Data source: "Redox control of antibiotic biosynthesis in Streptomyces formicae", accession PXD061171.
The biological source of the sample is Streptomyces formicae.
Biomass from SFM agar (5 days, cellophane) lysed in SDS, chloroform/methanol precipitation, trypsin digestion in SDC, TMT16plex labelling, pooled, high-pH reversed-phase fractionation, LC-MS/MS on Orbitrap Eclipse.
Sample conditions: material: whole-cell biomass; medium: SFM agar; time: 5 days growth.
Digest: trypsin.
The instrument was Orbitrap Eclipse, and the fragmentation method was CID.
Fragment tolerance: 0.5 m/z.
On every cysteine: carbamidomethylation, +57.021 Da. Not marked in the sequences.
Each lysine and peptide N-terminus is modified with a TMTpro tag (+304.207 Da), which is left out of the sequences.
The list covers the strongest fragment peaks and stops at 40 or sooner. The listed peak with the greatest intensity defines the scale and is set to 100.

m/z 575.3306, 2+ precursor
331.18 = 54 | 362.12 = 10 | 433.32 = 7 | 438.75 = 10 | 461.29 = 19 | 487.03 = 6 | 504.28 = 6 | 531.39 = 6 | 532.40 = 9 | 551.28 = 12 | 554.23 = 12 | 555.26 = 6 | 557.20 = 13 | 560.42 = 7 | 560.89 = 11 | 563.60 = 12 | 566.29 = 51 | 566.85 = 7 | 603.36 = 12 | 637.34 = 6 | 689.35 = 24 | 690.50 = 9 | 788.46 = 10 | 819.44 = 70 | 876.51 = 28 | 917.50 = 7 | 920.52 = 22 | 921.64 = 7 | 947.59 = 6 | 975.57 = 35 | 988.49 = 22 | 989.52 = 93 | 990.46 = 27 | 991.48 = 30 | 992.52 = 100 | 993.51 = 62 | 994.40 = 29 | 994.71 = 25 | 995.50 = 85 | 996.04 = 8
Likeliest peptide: GVAASEGVR
Est. probability: 99%
Theoretical neutral mass: 1148.6474 Da
Error: -0.7 ppm
Share of listed intensity explained: 35%
Protein match: Peptidase S33 tripeptidyl aminopeptidase-like C-terminal domain-containing protein (KY5_5291c, A0A291QF19)
Position in protein: 161-169
Matched peaks: 819.44 (b6), 331.18 (y3), 566.29 (p-H2O++), 975.57 (b8), 876.51 (b7), 689.35 (y7), 461.29 (b2), 603.36 (b4), 788.46 (y8), 362.12 (b1), 532.40 (b3), 433.32 (a2), 947.59 (a8), 504.28 (a3)